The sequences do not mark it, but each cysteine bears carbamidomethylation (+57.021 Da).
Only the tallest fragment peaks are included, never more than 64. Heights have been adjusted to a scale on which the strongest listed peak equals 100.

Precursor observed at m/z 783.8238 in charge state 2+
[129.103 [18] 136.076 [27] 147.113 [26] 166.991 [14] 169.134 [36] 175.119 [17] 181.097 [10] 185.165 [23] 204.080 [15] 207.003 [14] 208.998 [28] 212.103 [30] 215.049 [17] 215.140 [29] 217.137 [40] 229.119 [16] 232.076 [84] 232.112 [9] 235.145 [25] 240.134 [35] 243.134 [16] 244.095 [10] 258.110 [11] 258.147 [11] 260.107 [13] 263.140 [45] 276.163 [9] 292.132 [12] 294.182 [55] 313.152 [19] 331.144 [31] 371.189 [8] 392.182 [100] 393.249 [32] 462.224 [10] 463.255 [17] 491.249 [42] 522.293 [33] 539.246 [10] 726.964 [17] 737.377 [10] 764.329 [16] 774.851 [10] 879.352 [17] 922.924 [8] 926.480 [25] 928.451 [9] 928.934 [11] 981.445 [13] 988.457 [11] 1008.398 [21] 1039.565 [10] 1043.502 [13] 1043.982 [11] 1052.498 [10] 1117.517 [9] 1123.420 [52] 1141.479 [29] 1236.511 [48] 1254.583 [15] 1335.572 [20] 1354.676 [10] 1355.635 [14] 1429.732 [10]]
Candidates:
* ACVLDEDCDDNLK, probability 99%
Modified residues: only the fixed ones
Molecular formula: C61H99N17O27S2
Matched intensity: 25%
Cleavages seen: 7 of 12
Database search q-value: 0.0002
Protein match: WAP four-disulfide core domain protein 2 (WFDC2, G3MX65)
Location: 47-59
Taxon: Bos taurus
Ions assigned:
* 129.10 = y1-H2O
* 147.11 = y1
* 204.08 = a2
* 232.08 = b2
* 331.14 = b3
* 764.33 = y6
* 879.35 = y7
* 1008.40 = y8
* 1123.42 = y9
* 1236.51 = y10
* 1335.57 = y11

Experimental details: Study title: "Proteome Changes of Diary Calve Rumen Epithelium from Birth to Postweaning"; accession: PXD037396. The analysed material came from Bos taurus. Conditions of this sample: strain: Holstein; material: rumen epithelium. enzyme=trypsin. For these measurements the instrument was Q Exactive HF and fragmentation was done by HCD.